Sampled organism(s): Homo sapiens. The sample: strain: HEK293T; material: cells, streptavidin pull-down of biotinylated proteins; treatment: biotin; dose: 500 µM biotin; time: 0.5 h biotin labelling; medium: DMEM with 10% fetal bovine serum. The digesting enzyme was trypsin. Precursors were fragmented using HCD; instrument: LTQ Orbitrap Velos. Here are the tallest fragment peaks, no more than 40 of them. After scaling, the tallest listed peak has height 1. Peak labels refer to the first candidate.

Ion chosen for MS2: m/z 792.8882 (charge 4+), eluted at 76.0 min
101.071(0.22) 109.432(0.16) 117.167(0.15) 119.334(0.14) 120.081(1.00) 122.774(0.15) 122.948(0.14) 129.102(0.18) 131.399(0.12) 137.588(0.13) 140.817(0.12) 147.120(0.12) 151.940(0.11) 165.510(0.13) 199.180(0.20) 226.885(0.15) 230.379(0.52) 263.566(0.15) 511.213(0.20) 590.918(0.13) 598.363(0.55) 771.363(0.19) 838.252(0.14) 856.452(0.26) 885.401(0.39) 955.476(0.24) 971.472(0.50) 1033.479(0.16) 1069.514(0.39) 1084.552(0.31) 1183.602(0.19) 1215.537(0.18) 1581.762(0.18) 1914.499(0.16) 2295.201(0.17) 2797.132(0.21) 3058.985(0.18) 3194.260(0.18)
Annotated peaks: 955.476 y8, 1069.514 y9, 1581.762 y14, 771.363 b6, 885.401 b7, 129.102 y1-18, 1215.537 b10-18, 101.071 Imm-Q, 120.081 Imm-F
Candidates:
1) IRQEDENFNSLLQNGDILNSSTEEKFK (tentative, 60%)
Measured neutral mass: 3167.524 Da